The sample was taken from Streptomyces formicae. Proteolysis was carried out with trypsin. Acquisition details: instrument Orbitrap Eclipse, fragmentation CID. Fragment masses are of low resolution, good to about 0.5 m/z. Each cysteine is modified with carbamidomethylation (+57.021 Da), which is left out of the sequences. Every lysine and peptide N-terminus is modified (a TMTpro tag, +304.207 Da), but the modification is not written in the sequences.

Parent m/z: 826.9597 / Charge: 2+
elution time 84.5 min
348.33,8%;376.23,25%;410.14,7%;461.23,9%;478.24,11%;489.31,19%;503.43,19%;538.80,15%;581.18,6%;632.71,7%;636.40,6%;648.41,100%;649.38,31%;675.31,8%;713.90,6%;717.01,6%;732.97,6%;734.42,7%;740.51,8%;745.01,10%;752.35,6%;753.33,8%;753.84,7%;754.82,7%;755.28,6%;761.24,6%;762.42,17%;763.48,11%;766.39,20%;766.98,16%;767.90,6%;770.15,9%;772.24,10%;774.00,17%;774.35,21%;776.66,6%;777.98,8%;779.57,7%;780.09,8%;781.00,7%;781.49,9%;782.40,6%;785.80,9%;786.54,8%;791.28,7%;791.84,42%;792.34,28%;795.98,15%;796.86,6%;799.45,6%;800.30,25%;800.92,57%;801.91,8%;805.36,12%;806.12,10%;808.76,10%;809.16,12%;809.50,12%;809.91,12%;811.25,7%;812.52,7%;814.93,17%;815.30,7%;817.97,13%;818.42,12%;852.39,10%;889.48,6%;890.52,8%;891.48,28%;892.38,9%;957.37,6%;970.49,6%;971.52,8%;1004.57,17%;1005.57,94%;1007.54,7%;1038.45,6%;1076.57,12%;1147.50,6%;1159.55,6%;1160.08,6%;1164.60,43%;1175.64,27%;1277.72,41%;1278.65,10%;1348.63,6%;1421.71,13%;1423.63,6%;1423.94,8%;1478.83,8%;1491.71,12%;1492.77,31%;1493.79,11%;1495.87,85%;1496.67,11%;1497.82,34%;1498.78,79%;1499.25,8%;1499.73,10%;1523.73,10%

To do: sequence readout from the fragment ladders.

The neutral mass calculated from the precursor m/z 826.9597 and charge 2+ is 1651.905 Da.

Reading from the C-terminal end, the y series starts at water plus a proton (19.018):
y? 478.24: +459.22 = a gap, not read here
y? 648.41: +170.17 = a gap that may be A + V, or G + L/I (this step gives no order)
y? 891.48: +243.07 = a gap that may be D + Q, or E + N, or G + W, or R + S (this step gives no order)
y? 1004.57: +113.09 = L/I
y? 1164.60: +160.03 = C(+57.02)
y? 1277.72: +113.12 = L/I
From the final y ion to the whole peptide (MH+): 375.19 = A with the terminal +304.21

b series, read from the N-terminus, starting from a proton (1.007):
b1 376.23: +375.22 = A with the terminal +304.21
b2 489.31: +113.08 = L/I
b4 762.42: +273.11 = a gap that may be C(+57.02) + L/I, or S + W (this step gives no order)
b? 890.52: +128.10 = a gap that may be Q, or A + G (this step gives no order)
b? 1005.57: +115.05 = D
b? 1076.57: +71.00 = A
b? 1175.64: +99.07 = V
b? 1421.71: +246.07 = a gap that may be D + M, or F + V, or M(+15.99) + V (this step gives no order)
b? 1478.83: +57.12 = G
(MH+ - H2O) less the final b ion: 156.07 = R

From these steps alone: ALCL[128.10]DAV[246.07]GR. L is written for L/I.

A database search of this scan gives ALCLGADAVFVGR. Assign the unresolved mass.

Gap 128.10 -> GA (128.059)
Gap 246.07 -> FV (246.137)
Its calculated mass is 1651.904 Da, and the precursor gives 1651.905.

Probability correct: 0.99
Peaks accounted for: 648.41 (y6) | 1005.57 (b7) | 1164.60 (y11) | 1277.72 (y12) | 891.48 (y9) | 1175.64 (b9) | 376.23 (b1) | 489.31 (b2) | 762.42 (b4) | 1004.57 (y10) | 817.97 (prec-H2O++) | 1421.71 (b11) | 1076.57 (b8) | 478.24 (y4) | 1278.65 (y12 iso1) | 892.38 (y9 iso1) | 461.23 (y4-NH3 or a2) | 348.33 (a1) | 1478.83 (b12) | 890.52 (b6) | 734.42 (a4) | 1147.50 (y11-NH3)